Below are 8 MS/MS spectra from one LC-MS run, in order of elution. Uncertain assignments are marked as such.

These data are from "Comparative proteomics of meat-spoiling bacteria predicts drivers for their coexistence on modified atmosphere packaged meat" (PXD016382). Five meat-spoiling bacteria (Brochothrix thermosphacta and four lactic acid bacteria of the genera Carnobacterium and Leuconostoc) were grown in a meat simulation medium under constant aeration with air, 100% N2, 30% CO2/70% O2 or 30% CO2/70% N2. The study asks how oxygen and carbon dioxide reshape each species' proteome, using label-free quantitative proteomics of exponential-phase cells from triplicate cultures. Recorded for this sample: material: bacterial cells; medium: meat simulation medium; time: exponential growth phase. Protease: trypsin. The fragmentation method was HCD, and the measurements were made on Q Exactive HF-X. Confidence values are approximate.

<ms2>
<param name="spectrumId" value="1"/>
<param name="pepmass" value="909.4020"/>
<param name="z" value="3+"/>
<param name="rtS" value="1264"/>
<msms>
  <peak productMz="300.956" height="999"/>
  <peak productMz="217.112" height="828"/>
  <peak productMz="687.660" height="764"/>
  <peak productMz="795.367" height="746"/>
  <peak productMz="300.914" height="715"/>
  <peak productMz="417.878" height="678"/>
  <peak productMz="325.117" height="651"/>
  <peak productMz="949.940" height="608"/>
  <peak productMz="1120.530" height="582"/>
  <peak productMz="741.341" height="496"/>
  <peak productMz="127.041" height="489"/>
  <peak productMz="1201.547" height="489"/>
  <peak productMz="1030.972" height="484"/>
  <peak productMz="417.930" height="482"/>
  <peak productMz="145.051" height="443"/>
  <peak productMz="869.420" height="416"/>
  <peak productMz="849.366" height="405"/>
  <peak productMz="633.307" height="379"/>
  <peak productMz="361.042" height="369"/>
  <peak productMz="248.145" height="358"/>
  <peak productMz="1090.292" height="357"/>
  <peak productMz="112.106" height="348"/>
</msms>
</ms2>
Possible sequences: no peptide assigned
Precursor neutral mass: 2725.184 Da

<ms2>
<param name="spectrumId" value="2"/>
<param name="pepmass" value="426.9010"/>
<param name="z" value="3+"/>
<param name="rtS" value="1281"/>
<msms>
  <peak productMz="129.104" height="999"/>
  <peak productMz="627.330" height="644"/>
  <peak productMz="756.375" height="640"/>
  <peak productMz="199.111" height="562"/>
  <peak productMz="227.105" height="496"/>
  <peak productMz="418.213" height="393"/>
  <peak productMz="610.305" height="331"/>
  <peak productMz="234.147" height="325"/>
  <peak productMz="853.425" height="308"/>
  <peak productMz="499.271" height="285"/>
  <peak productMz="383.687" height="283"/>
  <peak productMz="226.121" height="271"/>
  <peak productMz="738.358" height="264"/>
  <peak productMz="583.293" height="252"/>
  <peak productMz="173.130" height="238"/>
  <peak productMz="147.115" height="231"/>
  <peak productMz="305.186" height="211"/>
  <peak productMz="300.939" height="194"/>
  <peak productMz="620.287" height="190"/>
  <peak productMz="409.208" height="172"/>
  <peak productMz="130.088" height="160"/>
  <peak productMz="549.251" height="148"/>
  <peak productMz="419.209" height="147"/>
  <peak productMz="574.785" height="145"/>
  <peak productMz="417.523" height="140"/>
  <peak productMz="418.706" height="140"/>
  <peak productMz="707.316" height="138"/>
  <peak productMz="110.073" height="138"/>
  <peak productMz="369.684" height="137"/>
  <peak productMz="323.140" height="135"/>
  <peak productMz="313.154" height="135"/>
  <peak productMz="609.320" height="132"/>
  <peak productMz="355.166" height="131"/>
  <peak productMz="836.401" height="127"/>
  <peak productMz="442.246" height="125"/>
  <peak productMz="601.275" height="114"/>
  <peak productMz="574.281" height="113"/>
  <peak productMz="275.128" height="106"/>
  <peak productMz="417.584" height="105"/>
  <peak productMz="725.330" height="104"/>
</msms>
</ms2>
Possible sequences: no confident match
Precursor neutral mass: 1277.681 Da

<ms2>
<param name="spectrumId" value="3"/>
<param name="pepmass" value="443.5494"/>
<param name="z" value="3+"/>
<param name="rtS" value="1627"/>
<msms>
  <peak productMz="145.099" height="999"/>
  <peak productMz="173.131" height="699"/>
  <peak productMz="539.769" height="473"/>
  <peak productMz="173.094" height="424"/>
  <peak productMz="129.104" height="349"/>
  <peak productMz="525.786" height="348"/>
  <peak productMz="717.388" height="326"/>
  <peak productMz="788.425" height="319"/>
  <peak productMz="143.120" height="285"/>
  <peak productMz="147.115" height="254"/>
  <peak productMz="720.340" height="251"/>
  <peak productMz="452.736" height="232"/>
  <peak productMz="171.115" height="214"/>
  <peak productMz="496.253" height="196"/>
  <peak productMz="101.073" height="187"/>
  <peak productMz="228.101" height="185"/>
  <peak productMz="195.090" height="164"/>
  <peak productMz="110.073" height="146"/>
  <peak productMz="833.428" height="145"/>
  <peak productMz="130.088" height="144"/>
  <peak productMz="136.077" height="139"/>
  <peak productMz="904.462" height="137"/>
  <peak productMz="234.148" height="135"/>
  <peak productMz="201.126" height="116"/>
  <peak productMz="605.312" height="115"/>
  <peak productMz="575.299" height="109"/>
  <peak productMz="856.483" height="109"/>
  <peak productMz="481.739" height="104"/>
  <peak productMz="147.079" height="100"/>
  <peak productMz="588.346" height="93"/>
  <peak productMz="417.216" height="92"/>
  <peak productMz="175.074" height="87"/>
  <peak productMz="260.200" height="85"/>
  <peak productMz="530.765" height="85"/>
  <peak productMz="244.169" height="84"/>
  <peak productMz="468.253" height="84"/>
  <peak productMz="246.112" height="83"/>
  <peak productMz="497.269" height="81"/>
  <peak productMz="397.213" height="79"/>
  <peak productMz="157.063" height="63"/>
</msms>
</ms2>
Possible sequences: unknown
Precursor neutral mass: 1327.626 Da

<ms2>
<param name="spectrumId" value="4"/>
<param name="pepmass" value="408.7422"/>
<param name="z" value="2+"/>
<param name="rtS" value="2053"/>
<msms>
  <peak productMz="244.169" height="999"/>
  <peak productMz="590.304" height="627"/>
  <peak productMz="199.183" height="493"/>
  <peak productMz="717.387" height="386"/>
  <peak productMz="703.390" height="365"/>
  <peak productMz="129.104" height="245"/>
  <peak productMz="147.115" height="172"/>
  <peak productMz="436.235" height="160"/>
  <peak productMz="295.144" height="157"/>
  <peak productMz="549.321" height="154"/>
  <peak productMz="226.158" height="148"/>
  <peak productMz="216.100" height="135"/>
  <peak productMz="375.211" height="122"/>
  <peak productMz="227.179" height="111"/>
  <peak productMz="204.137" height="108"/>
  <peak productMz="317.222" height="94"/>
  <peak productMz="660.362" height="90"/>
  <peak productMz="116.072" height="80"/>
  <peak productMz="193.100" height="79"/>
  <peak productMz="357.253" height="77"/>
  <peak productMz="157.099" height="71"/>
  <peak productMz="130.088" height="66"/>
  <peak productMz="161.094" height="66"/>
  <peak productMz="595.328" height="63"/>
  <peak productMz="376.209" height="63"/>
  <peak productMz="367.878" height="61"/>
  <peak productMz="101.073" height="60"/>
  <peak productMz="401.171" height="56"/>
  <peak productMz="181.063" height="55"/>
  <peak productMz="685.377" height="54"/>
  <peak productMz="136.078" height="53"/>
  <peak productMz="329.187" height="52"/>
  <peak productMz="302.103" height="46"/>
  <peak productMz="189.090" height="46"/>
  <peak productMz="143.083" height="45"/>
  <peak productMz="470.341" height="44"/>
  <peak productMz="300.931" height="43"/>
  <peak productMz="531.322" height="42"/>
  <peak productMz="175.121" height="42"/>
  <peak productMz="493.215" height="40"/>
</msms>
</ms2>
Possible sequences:
1) ILSQMPK (confidence 90%)
Error: +15.1 ppm | Intensity explained: 62% | Protein match: Hydroxyacid dehydrogenase (KII88_01890, A0AB35FXJ3) | Precursor neutral mass: 815.470 Da
Peak identities:
101.073,Q immonium
129.104,y1-18
130.088,y1-17
147.115,y1
199.183,a2
216.100,int(SQ)
226.158,y2-18
227.179,b2
244.169,y2
329.187,int(LSQ)
375.211,y3
590.304,y5
685.377,y6-18
703.390,y6

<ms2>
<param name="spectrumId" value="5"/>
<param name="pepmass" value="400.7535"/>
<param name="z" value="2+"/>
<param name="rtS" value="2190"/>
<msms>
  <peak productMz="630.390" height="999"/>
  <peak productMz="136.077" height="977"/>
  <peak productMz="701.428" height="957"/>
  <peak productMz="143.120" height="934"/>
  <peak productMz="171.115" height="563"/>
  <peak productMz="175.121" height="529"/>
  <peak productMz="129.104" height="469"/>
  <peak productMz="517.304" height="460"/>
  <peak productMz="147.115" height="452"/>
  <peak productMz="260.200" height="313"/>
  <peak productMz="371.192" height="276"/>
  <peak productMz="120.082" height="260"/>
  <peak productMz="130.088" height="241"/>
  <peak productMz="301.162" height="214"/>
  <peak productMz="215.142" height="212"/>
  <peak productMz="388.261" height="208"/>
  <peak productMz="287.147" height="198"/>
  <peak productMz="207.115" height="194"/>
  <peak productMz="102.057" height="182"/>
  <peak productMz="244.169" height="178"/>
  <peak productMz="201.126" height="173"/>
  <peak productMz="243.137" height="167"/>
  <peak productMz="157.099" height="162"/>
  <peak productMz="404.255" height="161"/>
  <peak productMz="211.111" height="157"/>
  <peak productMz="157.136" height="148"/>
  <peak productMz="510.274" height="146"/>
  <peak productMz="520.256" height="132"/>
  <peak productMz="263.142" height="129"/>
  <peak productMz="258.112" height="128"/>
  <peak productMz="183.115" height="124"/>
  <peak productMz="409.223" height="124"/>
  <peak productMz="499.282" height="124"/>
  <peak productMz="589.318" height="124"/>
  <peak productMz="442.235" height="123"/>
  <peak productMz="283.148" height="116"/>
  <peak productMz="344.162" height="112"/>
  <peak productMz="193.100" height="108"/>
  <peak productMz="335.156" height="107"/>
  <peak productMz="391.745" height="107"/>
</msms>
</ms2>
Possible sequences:
1) VAIEQLK (confidence 95%)
Error: +15.1 ppm | Intensity explained: 57% | Precursor neutral mass: 799.492 Da
Peak identities:
102.057,E immonium
129.104,y1-18
130.088,y1-17
143.120,a2
147.115,y1
171.115,b2
215.142,int(IE-28)
243.137,int(IE)
258.112,int(EQ)
260.200,y2
388.261,y3
391.745,parent-18^2
442.235,int(AIEQ)
517.304,y4
630.390,y5
701.428,y6

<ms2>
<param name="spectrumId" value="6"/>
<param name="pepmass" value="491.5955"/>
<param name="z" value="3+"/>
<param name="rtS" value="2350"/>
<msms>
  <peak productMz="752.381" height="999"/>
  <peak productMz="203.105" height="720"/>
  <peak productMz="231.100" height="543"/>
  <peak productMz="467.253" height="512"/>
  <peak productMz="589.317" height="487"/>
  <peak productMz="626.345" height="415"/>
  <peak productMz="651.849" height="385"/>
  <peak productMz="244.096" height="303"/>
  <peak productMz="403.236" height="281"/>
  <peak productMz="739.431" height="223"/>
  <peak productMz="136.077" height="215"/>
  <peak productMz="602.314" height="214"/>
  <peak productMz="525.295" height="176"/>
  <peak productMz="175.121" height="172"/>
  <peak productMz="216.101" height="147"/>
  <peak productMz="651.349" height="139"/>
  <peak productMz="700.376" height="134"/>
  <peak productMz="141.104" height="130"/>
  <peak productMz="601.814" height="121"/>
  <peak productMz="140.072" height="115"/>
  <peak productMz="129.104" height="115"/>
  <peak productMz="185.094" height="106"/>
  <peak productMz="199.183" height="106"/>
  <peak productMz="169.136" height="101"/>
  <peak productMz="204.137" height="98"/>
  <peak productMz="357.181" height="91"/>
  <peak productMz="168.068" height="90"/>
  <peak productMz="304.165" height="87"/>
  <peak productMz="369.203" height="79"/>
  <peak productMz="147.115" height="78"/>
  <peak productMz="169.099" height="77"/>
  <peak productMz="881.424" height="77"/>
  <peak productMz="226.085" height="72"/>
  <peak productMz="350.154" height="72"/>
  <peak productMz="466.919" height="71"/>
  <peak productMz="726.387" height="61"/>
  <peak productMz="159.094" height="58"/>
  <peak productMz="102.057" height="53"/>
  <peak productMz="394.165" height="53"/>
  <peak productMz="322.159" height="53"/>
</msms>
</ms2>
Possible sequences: not identified
Precursor neutral mass: 1471.765 Da

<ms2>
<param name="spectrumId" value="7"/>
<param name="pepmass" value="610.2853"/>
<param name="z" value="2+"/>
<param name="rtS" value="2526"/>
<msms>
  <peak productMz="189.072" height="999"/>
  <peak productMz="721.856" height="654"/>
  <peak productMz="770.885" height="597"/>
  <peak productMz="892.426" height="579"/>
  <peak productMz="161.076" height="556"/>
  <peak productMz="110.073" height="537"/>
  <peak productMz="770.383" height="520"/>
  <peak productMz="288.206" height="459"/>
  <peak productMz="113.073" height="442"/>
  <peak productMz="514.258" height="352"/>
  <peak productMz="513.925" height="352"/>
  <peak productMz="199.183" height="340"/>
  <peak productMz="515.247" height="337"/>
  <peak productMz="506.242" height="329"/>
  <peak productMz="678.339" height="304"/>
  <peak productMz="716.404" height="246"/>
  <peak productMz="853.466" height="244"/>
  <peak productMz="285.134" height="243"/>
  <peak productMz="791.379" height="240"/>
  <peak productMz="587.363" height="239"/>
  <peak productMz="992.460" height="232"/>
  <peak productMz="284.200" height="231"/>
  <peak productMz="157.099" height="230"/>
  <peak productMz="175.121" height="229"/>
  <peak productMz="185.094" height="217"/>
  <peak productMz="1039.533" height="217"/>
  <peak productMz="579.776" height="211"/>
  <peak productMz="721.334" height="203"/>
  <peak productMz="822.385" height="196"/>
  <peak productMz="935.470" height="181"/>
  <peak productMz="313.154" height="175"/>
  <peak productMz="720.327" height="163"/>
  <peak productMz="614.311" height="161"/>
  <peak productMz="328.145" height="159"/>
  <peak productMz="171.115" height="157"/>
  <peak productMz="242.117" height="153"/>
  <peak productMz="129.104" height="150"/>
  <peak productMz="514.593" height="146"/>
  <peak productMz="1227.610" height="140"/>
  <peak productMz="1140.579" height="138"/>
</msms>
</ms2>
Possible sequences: no reliable match
Precursor neutral mass: 1218.556 Da

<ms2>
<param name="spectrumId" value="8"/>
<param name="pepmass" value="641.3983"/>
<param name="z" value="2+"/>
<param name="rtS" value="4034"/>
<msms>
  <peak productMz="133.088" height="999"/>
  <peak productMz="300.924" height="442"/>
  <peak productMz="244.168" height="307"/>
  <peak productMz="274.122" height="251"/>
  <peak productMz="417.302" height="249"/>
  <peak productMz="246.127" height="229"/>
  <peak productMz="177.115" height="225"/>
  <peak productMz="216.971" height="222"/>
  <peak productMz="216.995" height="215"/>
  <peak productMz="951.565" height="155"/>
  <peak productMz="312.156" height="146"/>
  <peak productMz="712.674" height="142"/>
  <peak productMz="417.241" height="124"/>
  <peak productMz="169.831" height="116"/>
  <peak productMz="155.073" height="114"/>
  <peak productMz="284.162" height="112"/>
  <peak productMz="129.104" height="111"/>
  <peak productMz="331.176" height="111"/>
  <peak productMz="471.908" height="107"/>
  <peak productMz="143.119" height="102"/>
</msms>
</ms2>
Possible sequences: not identified
Precursor neutral mass: 1280.782 Da